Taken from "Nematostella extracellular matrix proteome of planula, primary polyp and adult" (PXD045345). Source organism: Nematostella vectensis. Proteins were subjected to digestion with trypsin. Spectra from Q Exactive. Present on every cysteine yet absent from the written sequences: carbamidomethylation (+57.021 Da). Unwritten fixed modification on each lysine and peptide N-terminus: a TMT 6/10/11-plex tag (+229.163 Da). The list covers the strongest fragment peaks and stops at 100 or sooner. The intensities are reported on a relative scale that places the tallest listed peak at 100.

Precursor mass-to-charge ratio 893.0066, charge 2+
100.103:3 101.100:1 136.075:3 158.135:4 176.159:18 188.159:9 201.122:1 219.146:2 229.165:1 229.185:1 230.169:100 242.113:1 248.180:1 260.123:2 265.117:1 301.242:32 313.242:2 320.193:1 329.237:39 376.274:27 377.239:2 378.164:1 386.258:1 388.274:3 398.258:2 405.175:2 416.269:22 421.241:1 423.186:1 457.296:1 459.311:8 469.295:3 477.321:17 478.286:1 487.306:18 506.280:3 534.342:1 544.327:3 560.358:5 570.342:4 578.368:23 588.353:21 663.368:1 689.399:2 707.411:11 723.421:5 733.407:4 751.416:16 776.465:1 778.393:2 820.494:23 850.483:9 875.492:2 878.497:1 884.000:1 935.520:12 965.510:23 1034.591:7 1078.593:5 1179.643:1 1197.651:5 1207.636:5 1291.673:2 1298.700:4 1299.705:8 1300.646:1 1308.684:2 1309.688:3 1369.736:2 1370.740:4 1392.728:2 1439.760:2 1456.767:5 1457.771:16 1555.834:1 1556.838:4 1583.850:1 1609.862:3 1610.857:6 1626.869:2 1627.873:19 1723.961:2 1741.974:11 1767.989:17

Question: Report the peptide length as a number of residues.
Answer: Peptide length = 12 residues.

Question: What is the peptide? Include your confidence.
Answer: VSATYVDLETTK (very strong, 99%)

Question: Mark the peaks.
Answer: 376.274: y_1, 477.321: y_2, 578.368: y_3, 707.411: y_4, 820.494: y_5, 935.520: y_6, 1034.591: y_7, 1197.651: y_8, 1298.700: y_9, 1369.736: y_10, 1456.767: y_11, 329.237: b_1, 416.269: b_2, 487.306: b_3, 588.353: b_4, 751.416: b_5, 850.483: b_6, 965.510: b_7, 1078.593: b_8, 1207.636: b_9, 1308.684: b_10, 560.358: y_3-18, 689.399: y_4-18, 1179.643: y_8-18, 398.258: b_2-18, 469.295: b_3-18, 570.342: b_4-18, 733.407: b_5-18, 301.242: a_1, 388.274: a_2, 459.311: a_3, 723.421: a_5, 884.000: p-18(2+), 242.113: int(SAT-18), 260.123: int(SAT), 265.117: int(TY), 378.164: int(YVD), 423.186: int(SATY), 136.075: imm(Y), 230.169: whole tag

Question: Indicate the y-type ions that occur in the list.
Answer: y1, y2, y3, y4, y5, y6, y7, y8, y9, y10 and y11.